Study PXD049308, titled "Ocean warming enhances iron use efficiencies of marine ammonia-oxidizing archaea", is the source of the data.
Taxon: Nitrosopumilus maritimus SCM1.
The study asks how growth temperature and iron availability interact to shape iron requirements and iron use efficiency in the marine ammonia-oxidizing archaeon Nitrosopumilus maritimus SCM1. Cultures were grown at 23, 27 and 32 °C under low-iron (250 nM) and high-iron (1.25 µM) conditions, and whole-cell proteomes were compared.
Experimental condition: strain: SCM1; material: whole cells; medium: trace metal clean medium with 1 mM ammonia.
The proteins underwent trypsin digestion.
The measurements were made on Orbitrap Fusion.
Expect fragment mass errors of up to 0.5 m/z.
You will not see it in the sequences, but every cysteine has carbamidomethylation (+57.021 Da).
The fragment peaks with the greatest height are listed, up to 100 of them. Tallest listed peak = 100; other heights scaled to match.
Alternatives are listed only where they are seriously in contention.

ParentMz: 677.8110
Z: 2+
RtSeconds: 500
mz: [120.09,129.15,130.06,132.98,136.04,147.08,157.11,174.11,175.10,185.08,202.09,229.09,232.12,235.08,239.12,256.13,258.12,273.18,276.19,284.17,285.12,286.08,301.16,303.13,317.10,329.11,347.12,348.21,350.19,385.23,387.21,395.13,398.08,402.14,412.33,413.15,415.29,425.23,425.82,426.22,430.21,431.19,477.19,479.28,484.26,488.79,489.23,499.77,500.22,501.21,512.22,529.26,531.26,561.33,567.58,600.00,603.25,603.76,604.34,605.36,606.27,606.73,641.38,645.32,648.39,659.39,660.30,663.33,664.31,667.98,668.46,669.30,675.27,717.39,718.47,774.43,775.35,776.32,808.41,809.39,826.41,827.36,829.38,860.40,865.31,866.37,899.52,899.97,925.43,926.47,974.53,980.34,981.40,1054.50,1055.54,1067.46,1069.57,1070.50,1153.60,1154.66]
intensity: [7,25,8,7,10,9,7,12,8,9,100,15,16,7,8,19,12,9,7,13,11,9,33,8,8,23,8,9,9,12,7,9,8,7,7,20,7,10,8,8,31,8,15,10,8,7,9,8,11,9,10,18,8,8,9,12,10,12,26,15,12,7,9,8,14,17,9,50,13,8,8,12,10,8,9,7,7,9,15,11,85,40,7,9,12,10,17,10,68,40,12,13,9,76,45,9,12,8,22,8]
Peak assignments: 202.09 (b2+), 826.41 (y7+), 1054.50 (y9+), 925.43 (y8+), 663.33 (y6+), 1055.54 (y9+ 13C), 827.36 (y7+ 13C), 926.47 (y8+ 13C), 301.16 (b3+), 430.21 (b4+), 129.15 (y1-H2O+), 1153.60 (y10+), 413.15 (b4-NH3+), 529.26 (b5+), 477.19 (y4+), 284.17 (b3-NH3+), 664.31 (y6+ 13C), 606.27 (y5+), 174.11 (a2+), 512.22 (b5-NH3+), 675.27 (b6-NH3+), 136.04 (immonium Y), 273.18 (a3+), 147.08 (y1+), 185.08 (b2-NH3+), 348.21 (y3+), 860.40 (b8-H2O+), 1154.66 (y10+ 13C), 431.19 (b4+ 13C), 645.32 (y6-H2O+), 412.33 (b4-H2O+), 402.14 (a4+)
ID: SNVEVYGEESNK
Conf.: confident
PTMs: none; Chemical formula: C56H87N15O24; Mass error: +1.9 ppm; Intensity explained: 54%; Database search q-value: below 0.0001; Organism: Nitrosopumilus maritimus